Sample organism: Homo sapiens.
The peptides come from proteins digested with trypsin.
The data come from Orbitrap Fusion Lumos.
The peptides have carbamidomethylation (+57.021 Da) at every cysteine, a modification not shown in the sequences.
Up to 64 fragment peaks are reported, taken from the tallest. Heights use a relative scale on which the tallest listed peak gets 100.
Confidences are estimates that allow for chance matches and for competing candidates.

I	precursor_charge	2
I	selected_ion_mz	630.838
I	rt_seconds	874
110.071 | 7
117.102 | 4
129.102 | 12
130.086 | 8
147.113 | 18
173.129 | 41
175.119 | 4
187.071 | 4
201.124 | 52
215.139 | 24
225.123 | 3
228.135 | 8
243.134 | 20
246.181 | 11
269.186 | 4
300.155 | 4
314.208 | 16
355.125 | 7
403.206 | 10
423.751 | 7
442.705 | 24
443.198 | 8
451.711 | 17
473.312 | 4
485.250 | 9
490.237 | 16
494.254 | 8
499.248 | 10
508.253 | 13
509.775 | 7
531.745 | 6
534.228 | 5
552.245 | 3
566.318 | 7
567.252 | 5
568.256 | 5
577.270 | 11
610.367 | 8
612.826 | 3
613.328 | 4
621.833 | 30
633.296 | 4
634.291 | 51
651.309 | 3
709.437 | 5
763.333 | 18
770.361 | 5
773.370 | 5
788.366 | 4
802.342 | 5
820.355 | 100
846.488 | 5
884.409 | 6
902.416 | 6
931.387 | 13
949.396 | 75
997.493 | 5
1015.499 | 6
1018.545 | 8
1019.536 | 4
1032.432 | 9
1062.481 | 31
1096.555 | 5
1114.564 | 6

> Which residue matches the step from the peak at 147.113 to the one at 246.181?
Between the peaks lies a gap of 99.068, matching valine (V), for which the residue mass is 99.068.

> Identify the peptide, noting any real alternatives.
ELGDHVHNLVK, high

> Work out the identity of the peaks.
621.83 prec-H2O++; 442.71 b8-H2O++; 215.14 a2+; 243.13 b2+; 147.11 y1+; 451.71 b8++; 508.25 b9++; 129.10 y1-H2O+; 246.18 y2+; 499.25 b9-H2O++; 130.09 y1-NH3+; 1018.55 y9+; 443.20 b8-NH3++; 610.37 y5+; 566.32 y10++; 509.78 y9++; 110.07 immonium H; 423.75 y7++; 1015.50 b9+; 1114.56 b10+; 902.42 b8+; 884.41 b8-H2O+; 997.49 b9-H2O+; 1096.56 b10-H2O+; 709.44 y6+; 846.49 y7+; 770.36 b7-H2O+; 534.23 b5-H2O+; 788.37 b7+; 300.16 b3+; 633.30 b6-H2O+; 473.31 y4+; 552.25 b5+; 225.12 b2-H2O+; 651.31 b6+
Another precursor seems to contribute: SLLEGEGSSGGGGR/2 at m/z 631.80, with 175.12 y1+; 201.12 b2+; 314.21 b3+; 403.21 y5+; 490.24 y6+; 577.27 y7+; 634.29 y8+; 763.33 y9+; 773.37 b8+; 820.36 y10+; 949.40 y11+; 1062.48 y12+